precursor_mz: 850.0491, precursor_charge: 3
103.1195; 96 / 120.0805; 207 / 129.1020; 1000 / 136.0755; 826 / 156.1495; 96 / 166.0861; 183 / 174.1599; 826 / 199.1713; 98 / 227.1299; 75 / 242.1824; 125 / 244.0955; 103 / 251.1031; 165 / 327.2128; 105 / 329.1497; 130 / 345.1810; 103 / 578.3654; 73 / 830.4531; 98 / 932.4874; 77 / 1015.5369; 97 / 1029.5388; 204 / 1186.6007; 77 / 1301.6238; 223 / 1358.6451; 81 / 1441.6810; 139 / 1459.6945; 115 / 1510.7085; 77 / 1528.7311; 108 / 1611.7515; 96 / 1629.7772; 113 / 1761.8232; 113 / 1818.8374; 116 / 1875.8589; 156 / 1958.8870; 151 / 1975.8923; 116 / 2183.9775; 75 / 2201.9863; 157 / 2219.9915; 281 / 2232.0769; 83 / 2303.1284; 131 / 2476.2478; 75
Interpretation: LITHIHDGQGNDGTSTGGGGTQDYF
Conf.: 99%
Modifications: none
Elemental formula: C107H158N32O41
Calculated mass: 2547.1262 Da
Explained intensity: 45%
Backbone bonds with an ion: 12 of 24
Termini: one end was not made by the enzyme
Order not fixed by the main ion series: L1-I5, H6-D7, G8-Q9, G10-N11, S15-G18, T21-D23
Annotated peaks:
103.1195; 96 <none> / 120.0805; 207 <immonium F> / 129.1020; 1000 <none> / 136.0755; 826 <immonium Y> / 156.1495; 96 <none> / 166.0861; 183 <y1> / 174.1599; 826 <none> / 199.1713; 98 <none> / 227.1299; 75 <none> / 242.1824; 125 <none> / 244.0955; 103 <none> / 251.1031; 165 <none> / 327.2128; 105 <none> / 329.1497; 130 <y2> / 345.1810; 103 <none> / 578.3654; 73 <b5> / 830.4531; 98 <b7> / 932.4874; 77 <none> / 1015.5369; 97 <b9> / 1029.5388; 204 <none> / 1186.6007; 77 <b11> / 1301.6238; 223 <b12> / 1358.6451; 81 <b13> / 1441.6810; 139 <b14-18> / 1459.6945; 115 <b14> / 1510.7085; 77 <none> / 1528.7311; 108 <none> / 1611.7515; 96 <none> / 1629.7772; 113 <none> / 1761.8232; 113 <b18> / 1818.8374; 116 <b19> / 1875.8589; 156 <b20> / 1958.8870; 151 <b21-18> / 1975.8923; 116 <none> / 2183.9775; 75 <none> / 2201.9863; 157 <b23-18> / 2219.9915; 281 <b23> / 2232.0769; 83 <none> / 2303.1284; 131 <none> / 2476.2478; 75 <none>

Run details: Digest: trypsin.